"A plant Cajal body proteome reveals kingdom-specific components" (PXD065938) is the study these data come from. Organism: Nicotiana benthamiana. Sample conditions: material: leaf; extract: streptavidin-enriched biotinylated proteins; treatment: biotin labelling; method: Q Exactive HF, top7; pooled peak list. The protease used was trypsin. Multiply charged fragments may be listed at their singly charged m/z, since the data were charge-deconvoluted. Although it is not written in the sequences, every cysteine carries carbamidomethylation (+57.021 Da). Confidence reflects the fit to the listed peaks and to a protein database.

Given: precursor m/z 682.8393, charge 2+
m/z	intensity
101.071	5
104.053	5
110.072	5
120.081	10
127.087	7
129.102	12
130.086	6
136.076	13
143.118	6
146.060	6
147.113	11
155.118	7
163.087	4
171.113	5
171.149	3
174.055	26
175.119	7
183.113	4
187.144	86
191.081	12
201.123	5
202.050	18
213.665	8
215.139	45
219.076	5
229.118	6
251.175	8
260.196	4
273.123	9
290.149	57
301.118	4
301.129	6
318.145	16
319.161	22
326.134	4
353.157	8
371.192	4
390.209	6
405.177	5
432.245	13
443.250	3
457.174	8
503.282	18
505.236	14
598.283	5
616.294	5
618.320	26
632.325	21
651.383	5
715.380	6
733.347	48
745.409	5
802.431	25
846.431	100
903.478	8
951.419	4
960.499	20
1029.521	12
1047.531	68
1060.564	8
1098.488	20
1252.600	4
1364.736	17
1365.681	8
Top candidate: W[Dioxidation]VSGTGIEAIGDK
Conf.: 90%
Modifications: dioxidation on W1 | Molecular formula: C59H93N15O22 | Calculated monoisotopic mass: 1363.6620 Da | Intensity explained: 40% | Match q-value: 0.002 | Order not shown by the fragments: W1-V2, G11-D12
Assignments:
101.071	5	unknown
104.053	5	unknown
110.072	5	unknown
120.081	10	unknown
127.087	7	unknown
129.102	12	y1-H2O
130.086	6	y1-NH3
136.076	13	unknown
143.118	6	unknown
146.060	6	unknown
147.113	11	y1
155.118	7	unknown
163.087	4	unknown
171.113	5	unknown
171.149	3	unknown
174.055	26	unknown
175.119	7	unknown
183.113	4	unknown
187.144	86	unknown
191.081	12	a1
201.123	5	unknown
202.050	18	unknown
213.665	8	unknown
215.139	45	unknown
219.076	5	unknown
229.118	6	unknown
251.175	8	unknown
260.196	4	unknown
273.123	9	unknown
290.149	57	a2
301.118	4	unknown
301.129	6	unknown
318.145	16	b2
319.161	22	y3
326.134	4	unknown
353.157	8	unknown
371.192	4	int GIEA
390.209	6	unknown
405.177	5	b3
432.245	13	y4
443.250	3	unknown
457.174	8	unknown
503.282	18	y5
505.236	14	unknown
598.283	5	unknown
616.294	5	unknown
618.320	26	unknown
632.325	21	y6
651.383	5	unknown
715.380	6	unknown
733.347	48	b7
745.409	5	y7
802.431	25	y8
846.431	100	unknown
903.478	8	y9
951.419	4	unknown
960.499	20	y10
1029.521	12	y11-H2O
1047.531	68	y11
1060.564	8	unknown
1098.488	20	unknown
1252.600	4	unknown
1364.736	17	unknown
1365.681	8	unknown